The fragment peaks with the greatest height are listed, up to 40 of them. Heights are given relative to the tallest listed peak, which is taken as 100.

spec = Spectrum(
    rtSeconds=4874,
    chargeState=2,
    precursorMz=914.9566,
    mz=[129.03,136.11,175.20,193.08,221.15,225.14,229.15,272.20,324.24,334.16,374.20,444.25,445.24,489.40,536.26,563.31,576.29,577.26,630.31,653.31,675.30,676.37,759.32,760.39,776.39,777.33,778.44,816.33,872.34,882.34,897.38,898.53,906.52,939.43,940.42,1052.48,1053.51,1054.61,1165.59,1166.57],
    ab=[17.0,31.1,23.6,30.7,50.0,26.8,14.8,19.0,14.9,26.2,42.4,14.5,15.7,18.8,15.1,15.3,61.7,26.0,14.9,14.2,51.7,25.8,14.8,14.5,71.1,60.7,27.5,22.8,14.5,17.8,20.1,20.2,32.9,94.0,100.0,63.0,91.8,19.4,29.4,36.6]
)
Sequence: GYLDSQLLYTVSDAQR
Conf.: high, 99%
PTMs: none | Chemical formula: C80H125N21O28 | Calculated monoisotopic mass: 1827.9003 Da | Mass error: -0.9 ppm | Explained intensity: 61% | Cleavages seen: 12 of 15 | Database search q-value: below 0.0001 | Neutral mass: 1827.899 Da | Stretches of unproven order: G1-Y2, D4-S5, A14-Q15
Peak annotations: 136.11 imm Y; 175.20 y1; 193.08 a2; 221.15 b2; 334.16 b3; 374.20 y3; 489.40 y4; 536.26 b5; 576.29 y5; 577.26 y5 iso1; 675.30 y6; 676.37 y6 iso1; 759.32 b7-H2O or y7-NH3; 776.39 y7; 872.34 b8-H2O; 939.43 y8; 1052.48 y9; 1053.51 b9; 1054.61 b9 iso1; 1165.59 y10

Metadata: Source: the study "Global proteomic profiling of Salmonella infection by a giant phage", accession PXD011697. Organism of origin: Salmonella phage SPN3US. Proteins were cut into peptides with trypsin. Spectra from Orbitrap Fusion Lumos. MS2 resolution: low (0.5 m/z tolerance).